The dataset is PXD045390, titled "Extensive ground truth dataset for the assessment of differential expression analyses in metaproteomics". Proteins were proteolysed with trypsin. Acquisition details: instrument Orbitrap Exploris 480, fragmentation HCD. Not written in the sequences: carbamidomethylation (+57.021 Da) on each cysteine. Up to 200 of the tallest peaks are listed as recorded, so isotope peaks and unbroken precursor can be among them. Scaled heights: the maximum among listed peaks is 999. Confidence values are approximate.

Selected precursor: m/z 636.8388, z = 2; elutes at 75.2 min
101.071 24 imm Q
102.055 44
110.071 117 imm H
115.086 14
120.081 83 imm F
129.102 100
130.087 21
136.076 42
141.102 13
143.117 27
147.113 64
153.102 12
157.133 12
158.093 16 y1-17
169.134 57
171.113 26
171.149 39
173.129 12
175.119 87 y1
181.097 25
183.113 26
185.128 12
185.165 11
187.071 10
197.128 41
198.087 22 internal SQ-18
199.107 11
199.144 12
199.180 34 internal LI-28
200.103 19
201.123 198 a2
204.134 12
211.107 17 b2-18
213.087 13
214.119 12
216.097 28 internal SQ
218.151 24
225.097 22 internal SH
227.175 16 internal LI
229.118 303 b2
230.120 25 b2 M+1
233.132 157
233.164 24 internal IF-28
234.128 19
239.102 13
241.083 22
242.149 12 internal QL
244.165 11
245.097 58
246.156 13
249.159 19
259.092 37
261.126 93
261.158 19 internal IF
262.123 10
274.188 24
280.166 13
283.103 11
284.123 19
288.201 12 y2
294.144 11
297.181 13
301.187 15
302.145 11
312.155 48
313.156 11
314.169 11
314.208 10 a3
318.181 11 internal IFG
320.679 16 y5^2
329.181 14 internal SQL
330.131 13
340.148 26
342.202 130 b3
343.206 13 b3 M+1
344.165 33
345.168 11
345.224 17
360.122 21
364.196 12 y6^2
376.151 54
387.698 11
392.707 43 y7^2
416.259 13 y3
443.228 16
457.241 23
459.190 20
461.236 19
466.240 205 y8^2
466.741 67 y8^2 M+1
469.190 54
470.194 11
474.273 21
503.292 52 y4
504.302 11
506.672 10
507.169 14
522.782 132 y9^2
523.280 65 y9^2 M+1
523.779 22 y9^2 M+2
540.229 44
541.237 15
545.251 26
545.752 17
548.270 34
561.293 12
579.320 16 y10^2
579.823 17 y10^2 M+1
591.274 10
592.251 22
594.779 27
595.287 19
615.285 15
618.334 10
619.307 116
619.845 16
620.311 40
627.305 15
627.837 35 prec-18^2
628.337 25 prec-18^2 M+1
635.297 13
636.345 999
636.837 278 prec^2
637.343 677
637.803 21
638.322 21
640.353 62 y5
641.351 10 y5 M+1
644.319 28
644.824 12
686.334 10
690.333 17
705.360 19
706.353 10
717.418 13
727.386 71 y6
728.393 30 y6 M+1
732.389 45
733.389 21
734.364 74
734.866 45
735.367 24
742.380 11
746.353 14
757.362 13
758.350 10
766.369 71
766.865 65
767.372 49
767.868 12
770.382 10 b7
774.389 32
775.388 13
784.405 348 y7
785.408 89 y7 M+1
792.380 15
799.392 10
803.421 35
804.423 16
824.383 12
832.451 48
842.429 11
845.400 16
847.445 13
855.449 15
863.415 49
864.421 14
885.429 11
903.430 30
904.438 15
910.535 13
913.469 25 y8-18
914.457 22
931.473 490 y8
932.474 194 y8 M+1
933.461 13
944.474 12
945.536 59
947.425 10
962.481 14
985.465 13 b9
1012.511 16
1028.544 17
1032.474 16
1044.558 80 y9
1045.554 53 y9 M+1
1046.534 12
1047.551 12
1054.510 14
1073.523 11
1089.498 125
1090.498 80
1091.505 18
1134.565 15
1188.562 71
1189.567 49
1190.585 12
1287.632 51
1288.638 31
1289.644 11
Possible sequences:
  DLIFGSHSQLR (0.99)
Modifications: none
Theoretical neutral mass: 1271.6622 Da
Bonds covered: 10 of 10
Neutral mass: 1271.663 Da
Residues whose order the peaks leave open: none